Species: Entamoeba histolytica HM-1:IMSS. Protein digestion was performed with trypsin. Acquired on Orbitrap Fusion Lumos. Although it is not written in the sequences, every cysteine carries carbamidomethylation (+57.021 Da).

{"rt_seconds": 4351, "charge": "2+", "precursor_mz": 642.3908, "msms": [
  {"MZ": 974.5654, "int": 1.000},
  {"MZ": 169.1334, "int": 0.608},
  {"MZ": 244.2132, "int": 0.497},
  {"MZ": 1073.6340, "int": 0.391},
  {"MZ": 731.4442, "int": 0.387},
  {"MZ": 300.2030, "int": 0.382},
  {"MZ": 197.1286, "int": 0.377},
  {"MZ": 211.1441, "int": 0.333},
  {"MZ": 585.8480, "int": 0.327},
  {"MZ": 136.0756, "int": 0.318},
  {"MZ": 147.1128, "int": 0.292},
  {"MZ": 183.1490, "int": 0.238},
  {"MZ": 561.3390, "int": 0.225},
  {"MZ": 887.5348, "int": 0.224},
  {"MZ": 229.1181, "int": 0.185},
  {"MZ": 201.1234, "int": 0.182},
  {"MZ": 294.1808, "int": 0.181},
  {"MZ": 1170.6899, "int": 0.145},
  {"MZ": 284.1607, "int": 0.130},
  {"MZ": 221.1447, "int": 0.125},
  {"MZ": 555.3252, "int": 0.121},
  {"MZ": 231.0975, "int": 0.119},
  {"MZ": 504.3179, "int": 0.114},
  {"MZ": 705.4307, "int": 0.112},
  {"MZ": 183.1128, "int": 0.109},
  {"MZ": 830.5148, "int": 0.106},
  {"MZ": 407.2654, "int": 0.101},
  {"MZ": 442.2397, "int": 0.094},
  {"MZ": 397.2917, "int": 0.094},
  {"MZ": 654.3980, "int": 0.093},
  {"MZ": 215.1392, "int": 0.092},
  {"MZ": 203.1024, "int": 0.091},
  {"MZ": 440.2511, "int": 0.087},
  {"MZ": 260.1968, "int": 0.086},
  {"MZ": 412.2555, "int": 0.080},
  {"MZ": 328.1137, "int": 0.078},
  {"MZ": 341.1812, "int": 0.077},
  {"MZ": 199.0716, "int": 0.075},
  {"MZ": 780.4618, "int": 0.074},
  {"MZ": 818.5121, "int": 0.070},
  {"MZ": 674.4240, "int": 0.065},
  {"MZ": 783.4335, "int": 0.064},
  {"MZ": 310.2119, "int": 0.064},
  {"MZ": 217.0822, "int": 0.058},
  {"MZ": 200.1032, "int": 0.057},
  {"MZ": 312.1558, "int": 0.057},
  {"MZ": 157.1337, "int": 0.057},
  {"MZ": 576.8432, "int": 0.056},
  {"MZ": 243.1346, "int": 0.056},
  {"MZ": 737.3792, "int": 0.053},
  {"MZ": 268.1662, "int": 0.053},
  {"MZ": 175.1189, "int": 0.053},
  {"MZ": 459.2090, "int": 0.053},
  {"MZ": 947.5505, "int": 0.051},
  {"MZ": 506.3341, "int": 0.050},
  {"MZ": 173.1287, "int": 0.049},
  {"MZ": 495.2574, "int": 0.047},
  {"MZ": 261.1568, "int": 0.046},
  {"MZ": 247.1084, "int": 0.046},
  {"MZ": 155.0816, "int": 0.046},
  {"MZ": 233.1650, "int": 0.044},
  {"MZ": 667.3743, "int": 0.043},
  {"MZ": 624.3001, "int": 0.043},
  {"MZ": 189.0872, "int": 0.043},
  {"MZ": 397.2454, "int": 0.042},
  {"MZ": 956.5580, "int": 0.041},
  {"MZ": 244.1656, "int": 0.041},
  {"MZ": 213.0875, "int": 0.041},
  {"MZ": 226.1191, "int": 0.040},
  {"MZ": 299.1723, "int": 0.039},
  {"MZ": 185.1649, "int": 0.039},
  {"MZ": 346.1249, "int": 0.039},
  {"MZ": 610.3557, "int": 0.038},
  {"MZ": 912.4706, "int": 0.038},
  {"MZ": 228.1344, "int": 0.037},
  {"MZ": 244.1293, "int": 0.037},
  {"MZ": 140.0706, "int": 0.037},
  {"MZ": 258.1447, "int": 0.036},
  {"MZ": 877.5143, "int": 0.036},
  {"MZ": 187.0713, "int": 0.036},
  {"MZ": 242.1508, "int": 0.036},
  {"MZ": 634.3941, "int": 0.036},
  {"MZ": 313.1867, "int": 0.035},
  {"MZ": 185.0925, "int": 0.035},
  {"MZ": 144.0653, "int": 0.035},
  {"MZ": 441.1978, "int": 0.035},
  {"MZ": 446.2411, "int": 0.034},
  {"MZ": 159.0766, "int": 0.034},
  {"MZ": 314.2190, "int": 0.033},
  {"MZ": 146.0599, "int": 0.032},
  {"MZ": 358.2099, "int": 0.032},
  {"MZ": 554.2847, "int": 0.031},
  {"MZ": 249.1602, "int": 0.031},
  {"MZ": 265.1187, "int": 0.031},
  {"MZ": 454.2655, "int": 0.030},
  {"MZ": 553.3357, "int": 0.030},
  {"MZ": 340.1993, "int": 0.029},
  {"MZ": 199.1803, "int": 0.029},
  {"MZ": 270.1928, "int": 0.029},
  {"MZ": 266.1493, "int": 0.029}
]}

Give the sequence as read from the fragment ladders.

The precursor appears at m/z 642.3908 with charge 2+; its neutral mass is 1282.767 Da.

y ladder (C-terminus first), start = water + proton (19.018):
y1 147.1128: +128.0950 = K
y2 294.1808: +147.0680 = F
y3 407.2654: +113.0846 = L/I
y4 504.3179: +97.0525 = P
y5 561.3390: +57.0211 = G
y6 674.4240: +113.0850 = L/I
y7 731.4442: +57.0202 = G
y8 830.5148: +99.0706 = V
y9 887.5348: +57.0200 = G
y10 974.5654: +87.0306 = S
y11 1073.6340: +99.0686 = V
y12 1170.6899: +97.0559 = P
Gap from the last y ion to MH+: 113.08 = L/I

The b series is read from the N-terminus and starts from a proton (1.007):
b2 211.1441: +210.1368 = a mass that would fit L/I + P
b3 310.2119: +99.0678 = V
b4 397.2454: +87.0335 = S
b5 454.2655: +57.0201 = G
b6 553.3357: +99.0702 = V
b7 610.3557: +57.0200 = G
b9 780.4618: +170.1061 = a mass that would fit A + V, or G + L/I
b10 877.5143: +97.0525 = P
From: last b ion; to: whole peptide (MH+ - H2O); difference: 388.25 = an unresolved gap

Matched to IPVSGVGLGPIFK, 1282.765 Da calc. Caveat: nothing in these steps tells L from I.

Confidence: 99%
Interpreted peaks:
m/z 147.1128: y1
m/z 294.1808: y2
m/z 407.2654: y3
m/z 504.3179: y4
m/z 561.3390: y5
m/z 674.4240: y6
m/z 731.4442: y7
m/z 830.5148: y8
m/z 887.5348: y9
m/z 974.5654: y10
m/z 1073.6340: y11
m/z 1170.6899: y12
m/z 585.8480: y12^2
m/z 211.1441: b2
m/z 310.2119: b3
m/z 397.2454: b4
m/z 454.2655: b5
m/z 553.3357: b6
m/z 610.3557: b7
m/z 780.4618: b9
m/z 877.5143: b10
m/z 956.5580: y10-H2O
m/z 576.8432: y12-H2O^2
m/z 705.4307: b8-H2O
m/z 183.1490: a2
m/z 155.0816: int. GP
m/z 169.1334: int. PV-CO
m/z 197.1286: int. PV
m/z 226.1191: int. VSG-H2O
m/z 228.1344: int. GLG
m/z 244.1293: int. VSG
m/z 266.1493: int. PVS-H2O
m/z 268.1662: int. LGP
m/z 284.1607: int. PVS
m/z 341.1812: int. PVSG
m/z 358.2099: int. PIF
m/z 440.2511: int. PVSGV